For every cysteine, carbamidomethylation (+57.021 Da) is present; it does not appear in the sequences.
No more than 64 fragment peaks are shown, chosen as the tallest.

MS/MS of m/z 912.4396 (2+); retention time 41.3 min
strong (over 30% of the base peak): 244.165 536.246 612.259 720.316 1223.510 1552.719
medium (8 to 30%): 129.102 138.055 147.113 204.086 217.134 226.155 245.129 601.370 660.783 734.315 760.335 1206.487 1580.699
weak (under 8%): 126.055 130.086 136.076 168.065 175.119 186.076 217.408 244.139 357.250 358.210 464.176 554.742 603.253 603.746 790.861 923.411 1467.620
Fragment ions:
| m/z | ion |
|---|---|
| 147.113 | y1 +K |
| 244.165 | y2 +P |
| 357.250 | y3 +I |
| 601.370 | y5 +PF |
| 536.246 | b4 |
| 760.335 | b6 +SH |
| 923.411 | b7 +Y |
| 554.742 | b9(2+) +GQ |
| 1223.510 | b10 +D |
| 612.259 | b10(2+) |
| 660.783 | b11(2+) +P |
| 1467.620 | b12 +F |
| 734.315 | b12(2+) |
| 1580.699 | b13 +I |
| 790.861 | b13(2+) |
| 129.102 | y1-H2O |
| 130.086 | y1-NH3 |
| 226.155 | y2-H2O |
| 1206.487 | b10-NH3 |
| 603.253 | b10-H2O(2+) |
| 603.746 | b10-NH3(2+) |
| 1552.719 | a13 |
| 217.134 | PF-CO internal |
| 245.129 | PF internal |
| 358.210 | PFI internal |
| 464.176 | YGQD internal |
| 136.076 | immonium Y |
Possible peptides:
- RYTDSHYGQDPFIPK: 0.99
Monoisotopic mass: 1822.8638 Da
Mass error: +0.4 ppm
Backbone bonds with an ion: 9 of 14
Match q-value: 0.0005
Species: Dreissena polymorpha
Precursor neutral mass: 1822.865 Da

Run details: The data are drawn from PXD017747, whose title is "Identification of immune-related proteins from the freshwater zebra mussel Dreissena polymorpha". organism=Dreissena polymorpha. The protease here was trypsin. Mass spectrometer: Q Exactive HF.